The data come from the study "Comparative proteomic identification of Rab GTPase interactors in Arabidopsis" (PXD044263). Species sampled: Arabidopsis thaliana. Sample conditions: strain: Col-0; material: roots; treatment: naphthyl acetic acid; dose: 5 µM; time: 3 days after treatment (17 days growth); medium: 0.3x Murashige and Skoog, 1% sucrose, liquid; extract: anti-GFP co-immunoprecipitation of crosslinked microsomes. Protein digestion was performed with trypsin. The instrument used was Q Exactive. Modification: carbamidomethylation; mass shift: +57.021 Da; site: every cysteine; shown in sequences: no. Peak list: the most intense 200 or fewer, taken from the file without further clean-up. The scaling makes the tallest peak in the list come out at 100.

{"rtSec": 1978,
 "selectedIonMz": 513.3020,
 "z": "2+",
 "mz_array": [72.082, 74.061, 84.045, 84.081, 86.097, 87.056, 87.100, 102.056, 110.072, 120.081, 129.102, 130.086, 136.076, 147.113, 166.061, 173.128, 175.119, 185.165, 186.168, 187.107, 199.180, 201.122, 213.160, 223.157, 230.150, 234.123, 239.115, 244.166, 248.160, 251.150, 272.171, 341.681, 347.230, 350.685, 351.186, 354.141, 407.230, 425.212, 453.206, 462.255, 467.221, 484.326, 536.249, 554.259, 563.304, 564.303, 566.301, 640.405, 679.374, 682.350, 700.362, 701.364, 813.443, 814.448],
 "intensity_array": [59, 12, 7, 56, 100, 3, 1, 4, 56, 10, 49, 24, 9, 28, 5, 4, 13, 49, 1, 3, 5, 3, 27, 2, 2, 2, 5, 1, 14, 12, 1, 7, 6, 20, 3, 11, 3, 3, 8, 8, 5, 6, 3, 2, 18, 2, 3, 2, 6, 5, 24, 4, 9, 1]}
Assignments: 147.11 -> y1 | 248.16 -> y2 | 347.23 -> y3 | 462.26 -> y4 | 563.30 -> y5 | 700.36 -> y6 | 350.69 -> y6++ | 813.44 -> y7 | 407.23 -> y7++ | 213.16 -> b2 | 679.37 -> b6 | 129.10 -> y1-H2O | 130.09 -> y1-NH3 | 230.15 -> y2-H2O | 682.35 -> y6-H2O | 341.68 -> y6-H2O++ | 185.17 -> a2 | 173.13 -> int(VT-CO) | 201.12 -> int(VT) | 223.16 -> int(IH-CO) | 239.12 -> int(HT) | 251.15 -> int(IH) | 354.14 -> int(HTD) | 453.21 -> int(HTDV) | 467.22 -> int(IHTD) | 72.08 -> immonium V | 74.06 -> immonium T | 84.08 -> immonium K-NH3 | 86.10 -> immonium L/I | 110.07 -> immonium H | 87.10 -> immonium L/I M+1 | 186.17 -> a2 M+1 | 351.19 -> y6++ M+1 | 564.30 -> y5 M+1 | 701.36 -> y6 M+1 | 814.45 -> y7 M+1
First choice: VLIHTDVTK - 99%
Modifications: none; Molecular formula: C46H80N12O14; Calculated monoisotopic mass: 1024.5917 Da; Precursor error: -2.2 ppm; Observed mass: 1024.589 Da